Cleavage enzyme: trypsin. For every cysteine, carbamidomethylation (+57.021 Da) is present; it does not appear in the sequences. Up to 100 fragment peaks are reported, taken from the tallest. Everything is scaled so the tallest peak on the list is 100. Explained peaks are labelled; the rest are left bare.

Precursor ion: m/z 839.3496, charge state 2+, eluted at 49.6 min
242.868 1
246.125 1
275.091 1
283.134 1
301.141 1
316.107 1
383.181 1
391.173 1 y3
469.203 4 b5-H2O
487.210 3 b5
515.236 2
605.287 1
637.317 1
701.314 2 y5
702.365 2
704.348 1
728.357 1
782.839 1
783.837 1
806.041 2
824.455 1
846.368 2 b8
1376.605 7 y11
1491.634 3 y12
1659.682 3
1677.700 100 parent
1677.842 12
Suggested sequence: DADGKPFDMFYEDK
Probability correct: 90%
Mods: none
Theoretical neutral mass: 1676.7028 Da
Error: -10.8 ppm
Explained intensity: 77%
Backbone bonds with an ion: 6 of 13
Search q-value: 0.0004
Order taken from the database: D1-A2, G4-K5, P6-D8, F10-Y11, E12-K14